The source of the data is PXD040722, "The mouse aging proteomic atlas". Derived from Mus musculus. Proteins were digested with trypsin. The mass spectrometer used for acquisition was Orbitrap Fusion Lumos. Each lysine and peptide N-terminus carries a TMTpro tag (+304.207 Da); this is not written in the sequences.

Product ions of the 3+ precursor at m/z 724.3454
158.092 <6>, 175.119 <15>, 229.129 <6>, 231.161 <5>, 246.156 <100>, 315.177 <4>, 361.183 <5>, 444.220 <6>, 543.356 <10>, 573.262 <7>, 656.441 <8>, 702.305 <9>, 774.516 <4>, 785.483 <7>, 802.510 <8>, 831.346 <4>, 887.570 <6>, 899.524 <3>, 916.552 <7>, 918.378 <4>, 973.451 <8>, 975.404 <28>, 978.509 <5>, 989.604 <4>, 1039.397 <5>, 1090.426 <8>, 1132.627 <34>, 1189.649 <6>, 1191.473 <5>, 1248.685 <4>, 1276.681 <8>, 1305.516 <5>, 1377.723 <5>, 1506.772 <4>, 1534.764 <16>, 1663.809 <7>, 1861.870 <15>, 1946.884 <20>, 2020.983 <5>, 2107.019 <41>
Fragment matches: [(158.092, "y1-NH3"), (175.119, "y1"), (229.129, "y2-NH3"), (231.161, "b1²⁺"), (246.156, "y2"), (361.183, "y3"), (444.220, "y4-CH4SO"), (543.356, "b2-NH3"), (573.262, "y5-CH4SO"), (656.441, "b3-NH3"), (702.305, "y6-CH4SO"), (774.516, "a4"), (785.483, "b4-NH3"), (802.510, "b4"), (831.346, "y7-CH4SO"), (899.524, "b5-NH3"), (916.552, "b5"), (918.378, "y8-CH4SO"), (975.404, "y9-CH4SO"), (1039.397, "y9"), (1090.426, "y10-CH4SO"), (1132.627, "b7"), (1189.649, "b8"), (1191.473, "y11-CH4SO"), (1248.685, "a9"), (1276.681, "b9"), (1305.516, "y12-CH4SO"), (1506.772, "a11"), (1534.764, "b11"), (1663.809, "b12"), (1861.870, "b14-CH4SO")]
Match: RVIENTDGSEEEM[+15.9949]DAR (prob. 99%)
Modified residues: oxidation on M13
Calculated monoisotopic mass: 2170.0133 Da
Explained intensity: 79%
Protein match: Myosin-11 (Myh11, O08638)
Residues: 1946-1961
Protein's organism: Mus musculus
Order not fixed by the main ion series: V2-E4, T6-D7